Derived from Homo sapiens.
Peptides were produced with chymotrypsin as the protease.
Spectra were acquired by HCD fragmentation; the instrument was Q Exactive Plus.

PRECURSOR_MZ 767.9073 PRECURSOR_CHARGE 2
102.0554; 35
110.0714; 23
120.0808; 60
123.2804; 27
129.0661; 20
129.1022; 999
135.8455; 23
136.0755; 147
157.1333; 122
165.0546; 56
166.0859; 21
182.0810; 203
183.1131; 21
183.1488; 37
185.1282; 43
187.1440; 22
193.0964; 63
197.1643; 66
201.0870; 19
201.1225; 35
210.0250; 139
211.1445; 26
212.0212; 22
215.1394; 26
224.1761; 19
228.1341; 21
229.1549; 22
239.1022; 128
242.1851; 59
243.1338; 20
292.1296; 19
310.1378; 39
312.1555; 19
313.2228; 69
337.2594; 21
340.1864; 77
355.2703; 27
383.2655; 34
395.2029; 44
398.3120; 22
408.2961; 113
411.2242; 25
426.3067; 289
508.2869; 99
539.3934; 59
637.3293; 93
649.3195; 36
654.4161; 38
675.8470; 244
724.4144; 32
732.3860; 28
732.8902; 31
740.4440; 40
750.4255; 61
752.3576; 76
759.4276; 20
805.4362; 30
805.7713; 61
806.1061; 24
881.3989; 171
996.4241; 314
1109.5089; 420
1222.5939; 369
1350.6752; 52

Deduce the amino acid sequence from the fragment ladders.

For the precursor at m/z 767.9073 in charge state 2+, the neutral mass is 1533.800 Da.

y ladder from the C-terminus, baseline water + proton = 19.018:
y1 182.0810: +163.0632 = Y
y2 239.1022: +57.0212 = G
y3 395.2029: +156.1007 = R
y4 508.2869: +113.0840 = L/I
y5 637.3293: +129.0424 = E
y6 752.3576: +115.0283 = D
y7 881.3989: +129.0413 = E
y8 996.4241: +115.0252 = D
y9 1109.5089: +113.0848 = L/I
y10 1222.5939: +113.0850 = L/I
From the last y ion to the intact peptide (MH+): 312.21 = a mass that would fit R + R

b ladder (N-terminus first), start = proton (1.007):
b2 185.1282: +184.1209 = possibly A + L/I (order not shown)
b3 313.2228: +128.0946 = K
b4 426.3067: +113.0839 = L/I
b5 539.3934: +113.0867 = L/I
b6 654.4161: +115.0227 = D

Combined: [184.1209]KLLDEDELRGY. These steps give only the mass of each gap. L = Leu or Ile.

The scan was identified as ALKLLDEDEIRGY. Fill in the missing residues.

184.1209 = AL (calculated 184.121)
Peptide mass: 1533.804 Da (calculated).

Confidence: very strong, 99%
Peaks accounted for: 182.0810 y1 +Y, 239.1022 y2 +G, 395.2029 y3 +R, 508.2869 y4 +I, 637.3293 y5 +E, 752.3576 y6 +D, 881.3989 y7 +E, 996.4241 y8 +D, 1109.5089 y9 +L, 1222.5939 y10 +L, 675.8470 y11^2 +K, 732.3860 y12^2 +L, 185.1282 b2 +AL, 313.2228 b3 +K, 426.3067 b4 +L, 539.3934 b5 +L, 654.4161 b6 +D, 408.2961 b4-18, 157.1333 a2, 398.3120 a4, 215.1394 int. EI-28, 242.1851 int. LK, 243.1338 int. EI, 355.2703 int. LKL, 102.0554 imm E, 136.0755 imm Y, 732.8902 y12^2 iso1